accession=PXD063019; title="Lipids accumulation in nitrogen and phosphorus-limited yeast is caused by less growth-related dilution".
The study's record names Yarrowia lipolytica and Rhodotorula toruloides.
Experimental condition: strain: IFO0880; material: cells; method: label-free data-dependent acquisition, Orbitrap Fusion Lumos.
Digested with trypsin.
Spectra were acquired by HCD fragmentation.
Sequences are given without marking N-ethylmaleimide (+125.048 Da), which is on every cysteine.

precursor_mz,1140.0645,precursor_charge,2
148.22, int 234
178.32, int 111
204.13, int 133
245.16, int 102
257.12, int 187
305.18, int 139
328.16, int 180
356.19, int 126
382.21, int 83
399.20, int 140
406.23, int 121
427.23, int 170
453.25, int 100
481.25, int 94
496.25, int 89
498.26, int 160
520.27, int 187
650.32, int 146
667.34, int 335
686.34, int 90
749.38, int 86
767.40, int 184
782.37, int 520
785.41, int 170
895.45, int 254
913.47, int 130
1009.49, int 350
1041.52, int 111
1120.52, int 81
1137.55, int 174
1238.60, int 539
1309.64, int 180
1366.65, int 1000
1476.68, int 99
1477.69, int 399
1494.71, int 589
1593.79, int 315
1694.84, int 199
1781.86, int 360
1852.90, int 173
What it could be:
1. VAGQAASTVQGATQNIDFNTTGK, confident
Modified residues: none
Bonds covered: 18 of 22
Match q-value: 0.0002
Observed mass: 2278.114 Da
Order not shown by the fragments: V1-Q4, G22-K23
Fragment annotation:
148.22, int 234 <?>
178.32, int 111 <?>
204.13, int 133 <y2>
245.16, int 102 <?>
257.12, int 187 <AGQ internal>
305.18, int 139 <y3>
328.16, int 180 <AGQA internal>
356.19, int 126 <b4>
382.21, int 83 <?>
399.20, int 140 <?>
406.23, int 121 <y4>
427.23, int 170 <b5>
453.25, int 100 <?>
481.25, int 94 <?>
496.25, int 89 <?>
498.26, int 160 <b6>
520.27, int 187 <y5>
650.32, int 146 <?>
667.34, int 335 <y6>
686.34, int 90 <b8>
749.38, int 86 <?>
767.40, int 184 <b9-H2O>
782.37, int 520 <y7>
785.41, int 170 <b9>
895.45, int 254 <y8>
913.47, int 130 <b10>
1009.49, int 350 <y9>
1041.52, int 111 <b12>
1120.52, int 81 <y10-NH3>
1137.55, int 174 <y10>
1238.60, int 539 <y11>
1309.64, int 180 <y12>
1366.65, int 1000 <y13>
1476.68, int 99 <?>
1477.69, int 399 <y14-NH3>
1494.71, int 589 <y14>
1593.79, int 315 <y15>
1694.84, int 199 <y16>
1781.86, int 360 <y17>
1852.90, int 173 <y18>